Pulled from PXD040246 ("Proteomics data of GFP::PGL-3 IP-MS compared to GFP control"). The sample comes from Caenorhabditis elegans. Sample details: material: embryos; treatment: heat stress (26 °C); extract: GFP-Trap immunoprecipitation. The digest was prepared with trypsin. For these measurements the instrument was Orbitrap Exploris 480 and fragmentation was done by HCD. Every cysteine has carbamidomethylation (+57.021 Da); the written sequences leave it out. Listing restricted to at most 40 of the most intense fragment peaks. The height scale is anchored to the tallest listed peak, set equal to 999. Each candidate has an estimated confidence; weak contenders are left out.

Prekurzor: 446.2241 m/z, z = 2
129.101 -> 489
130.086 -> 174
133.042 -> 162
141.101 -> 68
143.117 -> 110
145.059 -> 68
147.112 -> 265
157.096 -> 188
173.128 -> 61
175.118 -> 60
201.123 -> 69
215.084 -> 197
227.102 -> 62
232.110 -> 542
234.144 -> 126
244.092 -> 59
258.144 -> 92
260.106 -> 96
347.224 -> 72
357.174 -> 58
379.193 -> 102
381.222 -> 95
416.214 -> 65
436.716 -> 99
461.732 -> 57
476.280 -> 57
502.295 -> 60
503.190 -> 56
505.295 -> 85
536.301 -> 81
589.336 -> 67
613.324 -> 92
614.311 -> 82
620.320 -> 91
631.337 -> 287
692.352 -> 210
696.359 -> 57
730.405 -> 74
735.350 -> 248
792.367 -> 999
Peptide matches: {"VGDDASLSK": "confident"}
Molecular formula: C36H62N10O16; Calculated mass: 890.4345 Da; Precursor error: -1.0 ppm; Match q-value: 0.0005; Observed mass: 890.434 Da; Order not fixed by the main ion series: A5-S6
Peak annotations: 129.101 a2+; 130.086 y1-NH3+; 147.112 y1+; 157.096 b2+; 173.128 internal SL-CO; 201.123 internal SL; 234.144 y2+; 347.224 y3+; 505.295 y5+; 620.320 y6+; 735.350 y7+; 792.367 y8+